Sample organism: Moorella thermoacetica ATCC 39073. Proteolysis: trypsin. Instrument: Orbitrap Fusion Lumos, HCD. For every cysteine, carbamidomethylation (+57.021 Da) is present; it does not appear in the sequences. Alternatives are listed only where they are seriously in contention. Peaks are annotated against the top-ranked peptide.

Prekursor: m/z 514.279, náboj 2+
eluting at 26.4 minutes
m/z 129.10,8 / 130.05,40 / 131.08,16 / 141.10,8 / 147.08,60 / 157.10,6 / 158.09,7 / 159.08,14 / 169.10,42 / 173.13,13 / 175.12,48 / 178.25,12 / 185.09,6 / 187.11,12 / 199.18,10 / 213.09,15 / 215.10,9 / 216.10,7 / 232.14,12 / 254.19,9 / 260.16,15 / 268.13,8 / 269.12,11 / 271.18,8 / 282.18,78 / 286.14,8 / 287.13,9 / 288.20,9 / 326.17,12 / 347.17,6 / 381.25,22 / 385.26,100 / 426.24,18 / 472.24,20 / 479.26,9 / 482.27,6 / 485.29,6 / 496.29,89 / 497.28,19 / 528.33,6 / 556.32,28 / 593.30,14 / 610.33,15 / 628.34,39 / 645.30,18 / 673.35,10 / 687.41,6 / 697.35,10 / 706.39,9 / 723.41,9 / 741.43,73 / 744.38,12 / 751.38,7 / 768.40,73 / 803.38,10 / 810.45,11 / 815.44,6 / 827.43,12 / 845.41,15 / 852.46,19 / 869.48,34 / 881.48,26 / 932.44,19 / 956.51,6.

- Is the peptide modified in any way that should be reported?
  Negative.

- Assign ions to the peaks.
  147.08 (y(1)); 260.16 (y(2)); 472.24 (y(4)); 628.34 (y(5)); 741.43 (y(6)); 869.48 (y(7)); 956.51 (y(8)); 159.08 (b(2)); 287.13 (b(3)); 556.32 (b(5)); 768.40 (b(7)); 881.48 (b(8)); 130.05 (y(1)-NH3); 610.33 (y(5)-H2O); 723.41 (y(6)-H2O); 852.46 (y(7)-NH3); 426.24 (y(7)-H2O²⁺); 269.12 (b(3)-H2O); 751.38 (b(7)-NH3); 131.08 (a(2)); 528.33 (a(5)); 185.09 (PD-CO internal); 213.09 (PD internal); 216.10 (SQ internal); 326.17 (PDL internal); 485.29 (SQLR internal)

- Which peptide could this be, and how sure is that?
  1) ASQLRPDLQ (confidence 99%)

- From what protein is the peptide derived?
  chorismate mutase (Moth_1343, Q2RIT3), residues 128 to 136; number of other genes with the same peptide: 1.